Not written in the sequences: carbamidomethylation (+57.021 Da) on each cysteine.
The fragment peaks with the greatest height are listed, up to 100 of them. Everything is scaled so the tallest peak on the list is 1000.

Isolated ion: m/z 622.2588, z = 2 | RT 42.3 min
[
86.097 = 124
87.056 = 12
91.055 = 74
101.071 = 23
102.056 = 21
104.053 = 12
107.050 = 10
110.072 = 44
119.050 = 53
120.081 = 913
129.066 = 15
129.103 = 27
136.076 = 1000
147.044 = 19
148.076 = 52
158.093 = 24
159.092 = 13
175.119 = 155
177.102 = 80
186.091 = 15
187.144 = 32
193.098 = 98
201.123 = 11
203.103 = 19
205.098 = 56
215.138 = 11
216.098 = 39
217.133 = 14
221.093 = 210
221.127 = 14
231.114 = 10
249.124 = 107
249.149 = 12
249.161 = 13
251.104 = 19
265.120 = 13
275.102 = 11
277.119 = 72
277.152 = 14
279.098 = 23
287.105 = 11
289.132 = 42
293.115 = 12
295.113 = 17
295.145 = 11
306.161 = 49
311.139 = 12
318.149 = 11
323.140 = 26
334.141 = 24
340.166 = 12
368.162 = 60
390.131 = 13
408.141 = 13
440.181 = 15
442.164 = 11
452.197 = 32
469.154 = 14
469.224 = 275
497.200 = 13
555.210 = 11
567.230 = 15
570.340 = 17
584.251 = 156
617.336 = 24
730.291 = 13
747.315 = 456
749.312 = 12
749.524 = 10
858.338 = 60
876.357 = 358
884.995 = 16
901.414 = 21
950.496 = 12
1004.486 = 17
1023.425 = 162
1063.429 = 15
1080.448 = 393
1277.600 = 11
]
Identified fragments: 136.076 is imm(Y) | 120.081 is imm(F) | 747.315 is y5 | 1080.448 is y8 | 876.357 is y6 | 469.224 is y3 | 221.093 is b2 | 1023.425 is y7 | 584.251 is y4 | 175.119 is y1 | 249.124 is FE-CO internal | 193.098 is a2 | 177.102 is GF-CO internal | 277.119 is FE internal | 368.162 is b3 | 205.098 is GF internal | 306.161 is y2 | 289.132 is y2-NH3 | 452.197 is y3-NH3 | 158.093 is y1-NH3 | 334.141 is GFE internal | 279.098 is YD internal | 102.056 is imm(E) | 251.104 is YD-CO internal | 295.113 is YM internal | 1063.429 is y8-NH3 | 440.181 is FEY internal | 408.141 is EYD internal | 390.131 is EYD-H2O internal | 497.200 is b4 | 265.120 is EY-CO internal | 730.291 is y5-NH3 | 293.115 is EY internal | 104.053 is imm(M) | 340.166 is a3 | 442.164 is YDY internal | 275.102 is EY-H2O internal | 555.210 is FEYD internal
Ranked matches: {"YGFEYDYMR": "very strong, 99%"}
Mods: none
Monoisotopic mass: 1242.5016 Da
Precursor mass error: +1.2 ppm
Intensity explained: 84%
Backbone bonds with an ion: 8 of 8
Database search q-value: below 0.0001
From protein: Uncharacterized protein (FUG_LOCUS511667, A0A2H3HBU0)
Species: Gibberella zeae

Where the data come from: This sample is of Fusarium graminearum origin. Cleaved with trypsin. The instrument was Q Exactive.